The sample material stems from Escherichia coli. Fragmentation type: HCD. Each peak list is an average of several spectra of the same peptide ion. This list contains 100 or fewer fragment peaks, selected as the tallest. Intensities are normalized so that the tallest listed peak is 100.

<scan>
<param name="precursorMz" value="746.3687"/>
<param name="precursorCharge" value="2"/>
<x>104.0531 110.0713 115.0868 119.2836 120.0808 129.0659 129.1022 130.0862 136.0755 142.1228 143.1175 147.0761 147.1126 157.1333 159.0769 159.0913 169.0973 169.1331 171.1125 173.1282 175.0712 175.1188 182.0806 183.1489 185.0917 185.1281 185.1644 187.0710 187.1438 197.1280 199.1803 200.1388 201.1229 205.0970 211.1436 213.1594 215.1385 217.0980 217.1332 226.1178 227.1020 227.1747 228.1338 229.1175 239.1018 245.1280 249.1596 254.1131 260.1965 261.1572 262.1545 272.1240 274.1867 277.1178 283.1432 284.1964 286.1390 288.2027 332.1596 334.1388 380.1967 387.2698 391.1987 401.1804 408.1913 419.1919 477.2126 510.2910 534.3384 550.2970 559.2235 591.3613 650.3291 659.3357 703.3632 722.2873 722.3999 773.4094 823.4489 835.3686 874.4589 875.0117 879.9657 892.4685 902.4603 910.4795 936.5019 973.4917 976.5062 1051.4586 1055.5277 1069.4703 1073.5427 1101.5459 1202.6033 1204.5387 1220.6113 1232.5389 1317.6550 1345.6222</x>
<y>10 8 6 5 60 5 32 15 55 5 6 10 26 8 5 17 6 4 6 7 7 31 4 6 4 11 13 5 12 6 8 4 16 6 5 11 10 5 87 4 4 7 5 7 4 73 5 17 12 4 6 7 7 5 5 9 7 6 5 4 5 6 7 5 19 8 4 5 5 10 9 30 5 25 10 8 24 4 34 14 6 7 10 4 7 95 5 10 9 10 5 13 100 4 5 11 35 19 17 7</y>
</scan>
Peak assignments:
y1 +R: 175.1188
y2 +V: 274.1867
y3 +L: 387.2698
y4 +F: 534.3384
y5 +G: 591.3613
y6 +M: 722.3999
y7 +T: 823.4489
y8 +S: 910.4795
y9 +Y: 1073.5427
y10 +F: 1220.6113
y11++ +P: 659.3357
b2 +SS: 175.0712
b3 +P: 272.1240
b4 +F: 419.1919
y8-H2O: 892.4685
y9-H2O: 1055.5277
y10-H2O: 1202.6033
y11-H2O++: 650.3291
b3-H2O: 254.1131
b4-H2O: 401.1804
a2: 147.0761
a4: 391.1987
internal-SP: 185.0917
internal-LV-CO: 185.1644
internal-GF: 205.0970
internal-LV: 213.1594
internal-PF-CO: 217.1332
internal-PF: 245.1280
internal-FL: 261.1572
internal-SPF: 332.1596
internal-PFY: 408.1913
imm M: 104.0531
imm F: 120.0808
imm Y: 136.0755
Interpretation: SSPFYSTMGFLVR (prob. 99%)
Theoretical neutral mass: 1490.7228 Da
Explained intensity: 60%
Cleavages seen: 11 of 12
Source protein: Thiosulfate-binding protein (cysP, P16700)
Protein positions: 115-127
Protein's organism: Escherichia coli